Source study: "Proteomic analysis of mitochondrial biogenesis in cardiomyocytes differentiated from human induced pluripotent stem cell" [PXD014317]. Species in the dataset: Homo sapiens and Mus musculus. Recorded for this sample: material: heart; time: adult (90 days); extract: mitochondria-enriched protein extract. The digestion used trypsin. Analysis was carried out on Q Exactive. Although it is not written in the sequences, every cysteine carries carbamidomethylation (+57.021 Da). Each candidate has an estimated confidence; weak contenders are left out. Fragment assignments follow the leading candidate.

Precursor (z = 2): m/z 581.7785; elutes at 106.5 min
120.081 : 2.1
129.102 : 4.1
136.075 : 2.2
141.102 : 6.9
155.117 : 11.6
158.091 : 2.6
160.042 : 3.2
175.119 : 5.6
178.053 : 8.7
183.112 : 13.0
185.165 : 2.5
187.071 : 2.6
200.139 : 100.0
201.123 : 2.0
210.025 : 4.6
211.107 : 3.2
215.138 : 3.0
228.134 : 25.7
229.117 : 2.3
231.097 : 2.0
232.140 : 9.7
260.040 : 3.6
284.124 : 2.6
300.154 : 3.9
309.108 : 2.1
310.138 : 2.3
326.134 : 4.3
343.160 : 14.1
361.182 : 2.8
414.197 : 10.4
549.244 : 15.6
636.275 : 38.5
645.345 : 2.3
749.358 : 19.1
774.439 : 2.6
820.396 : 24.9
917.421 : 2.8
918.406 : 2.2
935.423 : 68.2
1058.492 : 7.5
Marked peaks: 158.091 (y1-17), 175.119 (y1), 183.112 (internal-LS-18), 187.071 (internal-DA), 200.139 (a2), 201.123 (internal-LS), 211.107 (b2-17), 228.134 (b2), 229.117 (internal-ID), 232.140 (y2), 300.154 (internal-IDA), 326.134 (b3-17), 343.160 (b3), 361.182 (y3), 414.197 (b4), 549.244 (y5), 636.275 (y6), 749.358 (y7), 820.396 (y8), 935.423 (y9)
Call: NIDALSGMEGR (prob. 99%)
Mods: none
Theoretical neutral mass: 1161.5448 Da
Share of listed intensity explained: 82%
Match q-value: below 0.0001
Precursor neutral mass: 1161.542 Da